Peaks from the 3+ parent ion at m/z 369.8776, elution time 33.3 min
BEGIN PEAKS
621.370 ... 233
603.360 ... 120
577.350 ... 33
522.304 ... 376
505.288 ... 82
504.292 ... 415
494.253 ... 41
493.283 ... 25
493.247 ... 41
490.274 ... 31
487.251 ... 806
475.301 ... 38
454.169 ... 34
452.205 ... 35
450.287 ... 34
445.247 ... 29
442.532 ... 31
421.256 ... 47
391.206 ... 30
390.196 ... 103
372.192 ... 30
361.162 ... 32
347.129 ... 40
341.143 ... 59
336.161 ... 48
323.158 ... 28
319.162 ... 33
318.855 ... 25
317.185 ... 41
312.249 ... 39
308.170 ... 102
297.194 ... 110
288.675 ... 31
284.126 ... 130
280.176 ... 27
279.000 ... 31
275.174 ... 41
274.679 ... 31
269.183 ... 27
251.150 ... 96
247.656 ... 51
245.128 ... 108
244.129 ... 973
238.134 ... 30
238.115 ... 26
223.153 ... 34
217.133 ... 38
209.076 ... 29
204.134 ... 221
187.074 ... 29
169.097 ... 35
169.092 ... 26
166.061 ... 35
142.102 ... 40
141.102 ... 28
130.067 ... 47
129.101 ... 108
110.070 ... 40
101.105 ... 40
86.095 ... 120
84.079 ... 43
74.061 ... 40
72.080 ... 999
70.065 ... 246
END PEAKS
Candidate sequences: {"IHGLTVPADGK": "confident, 99%"}
Molecular formula: C49H82N14O15
Explained intensity: 78%
Backbone bonds with an ion: 9 of 10
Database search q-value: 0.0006
Measured neutral mass: 1106.611 Da
Residues the ladder does not order: I1-H2
What each peak is:
  70.065 imm. P
  72.080 imm. V
  74.061 y(1)++
  86.095 imm. L/I
  110.070 imm. H
  129.101 y(1)-H2O+
  141.102 int. PA-CO
  169.097 int. PA
  204.134 y(2)+
  223.153 a(2)+
  244.129 y(5)++
  251.150 b(2)+
  280.176 a(3)+
  284.126 int. PAD
  308.170 b(3)+
  319.162 y(3)+
  341.143 int. PADG
  372.192 y(4)-H2O+
  390.196 y(4)+
  421.256 b(4)+
  487.251 y(5)+
  504.292 b(5)-H2O+
  522.304 b(5)+
  603.360 b(6)-H2O+
  621.370 b(6)+

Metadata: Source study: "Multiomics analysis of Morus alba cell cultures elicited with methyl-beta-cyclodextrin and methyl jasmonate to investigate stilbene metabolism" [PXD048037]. Organism(s): Morus alba. Sample conditions: material: suspension culture cells; extract: total protein, phenol extraction, tryptic digest. The digest was prepared with trypsin. Instrument: 6550 iFunnel Q-TOF LC/MS; fragmentation: CID.